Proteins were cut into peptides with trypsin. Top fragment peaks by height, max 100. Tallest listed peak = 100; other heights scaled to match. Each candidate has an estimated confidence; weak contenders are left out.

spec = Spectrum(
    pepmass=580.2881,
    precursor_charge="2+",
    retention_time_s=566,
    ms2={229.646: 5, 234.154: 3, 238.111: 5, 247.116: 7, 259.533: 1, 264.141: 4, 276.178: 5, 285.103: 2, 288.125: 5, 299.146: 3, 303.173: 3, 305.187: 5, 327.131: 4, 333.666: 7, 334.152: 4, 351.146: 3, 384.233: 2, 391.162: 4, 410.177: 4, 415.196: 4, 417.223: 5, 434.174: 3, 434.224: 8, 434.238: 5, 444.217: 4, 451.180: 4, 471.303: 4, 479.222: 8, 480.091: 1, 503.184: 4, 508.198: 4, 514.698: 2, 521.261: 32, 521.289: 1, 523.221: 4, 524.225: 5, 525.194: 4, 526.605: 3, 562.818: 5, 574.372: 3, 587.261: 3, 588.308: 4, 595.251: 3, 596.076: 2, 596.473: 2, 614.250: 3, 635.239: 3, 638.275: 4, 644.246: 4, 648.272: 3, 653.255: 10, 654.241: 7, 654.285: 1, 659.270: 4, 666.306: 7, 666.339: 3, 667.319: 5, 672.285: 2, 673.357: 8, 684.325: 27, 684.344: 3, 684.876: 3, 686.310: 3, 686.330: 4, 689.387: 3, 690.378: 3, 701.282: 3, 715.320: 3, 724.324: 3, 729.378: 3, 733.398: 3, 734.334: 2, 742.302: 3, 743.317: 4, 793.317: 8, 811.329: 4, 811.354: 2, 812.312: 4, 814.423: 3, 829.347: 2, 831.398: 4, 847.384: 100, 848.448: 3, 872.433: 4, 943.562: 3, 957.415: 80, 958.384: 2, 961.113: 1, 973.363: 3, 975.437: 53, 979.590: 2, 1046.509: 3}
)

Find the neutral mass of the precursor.
1158.562 Da, calculated as (m/z − 1.00728) × 2.

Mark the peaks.
  305.19 y3 +ASK
  434.22 y4 +E
  521.26 y5 +S
  684.33 y6 +Y
  847.38 y7 +Y
  975.44 y8 +Q
  666.31 y6-H2O
  334.15 y6-NH3++
  415.20 y7-H2O++
  957.42 y8-H2O
  479.22 y8-H2O++

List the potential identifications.
AIQYYSEASK
Confidence: high, 99%
Other candidates: none

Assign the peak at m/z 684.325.
The peak at m/z 684.325 belongs to y6, i.e. the last 6 residues (YSEASK), charge 1+.